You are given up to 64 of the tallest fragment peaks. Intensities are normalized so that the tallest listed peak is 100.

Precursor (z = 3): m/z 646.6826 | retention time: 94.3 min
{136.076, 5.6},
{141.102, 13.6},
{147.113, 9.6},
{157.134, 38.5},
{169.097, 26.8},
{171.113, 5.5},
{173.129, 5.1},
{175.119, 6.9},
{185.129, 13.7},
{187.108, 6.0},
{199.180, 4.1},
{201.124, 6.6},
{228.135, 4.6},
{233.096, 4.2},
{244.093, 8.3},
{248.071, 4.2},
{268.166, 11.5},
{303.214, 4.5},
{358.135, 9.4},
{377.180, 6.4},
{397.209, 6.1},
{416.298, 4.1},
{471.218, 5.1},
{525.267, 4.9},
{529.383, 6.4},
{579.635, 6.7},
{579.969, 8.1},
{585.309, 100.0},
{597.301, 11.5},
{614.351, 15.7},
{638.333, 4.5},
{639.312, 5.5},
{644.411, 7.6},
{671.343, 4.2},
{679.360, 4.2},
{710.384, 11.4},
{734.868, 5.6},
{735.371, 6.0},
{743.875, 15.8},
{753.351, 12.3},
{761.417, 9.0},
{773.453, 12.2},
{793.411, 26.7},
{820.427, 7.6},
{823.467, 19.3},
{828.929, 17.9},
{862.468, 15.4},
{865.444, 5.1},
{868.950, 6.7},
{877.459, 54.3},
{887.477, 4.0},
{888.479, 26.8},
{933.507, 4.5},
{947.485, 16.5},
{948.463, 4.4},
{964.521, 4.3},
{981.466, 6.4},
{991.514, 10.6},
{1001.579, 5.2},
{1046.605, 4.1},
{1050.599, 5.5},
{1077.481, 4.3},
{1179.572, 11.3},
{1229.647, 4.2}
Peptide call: ALPAVQ(deam)QNNLDEDLIRK, probability 90%; else ALPAVQQ(deam)NNLDEDLIRK, probability 10%
Localization is not certain.
Backbone bonds with an ion: 13 of 16 | Protein: Ubiquitin-like modifier-activating enzyme 1 (UBA1, P22314) | Position in protein: 369-385 | Organism: Homo sapiens
Fragment annotation for the leading candidate:
147.113 y1
157.134 a2
185.129 b2
268.166 PAV internal
303.214 y2
397.209 PAVQ(deam) internal
416.298 y3
471.218 VQ(deam)QN internal
525.267 PAVQ(deam)Q internal
529.383 y4
585.309 y15^3
639.312 PAVQ(deam)QN internal
644.411 y5
679.360 y11^2
734.868 y12-H2O^2
735.371 y12-NH3^2
743.875 y12^2
773.453 y6
793.411 y13^2
820.427 y14-NH3^2
828.929 y14^2
868.950 y15-NH3^2
877.459 y15^2
888.479 y7
1229.647 y10

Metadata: The biological material was derived from Homo sapiens. Peptides were fragmented with HCD.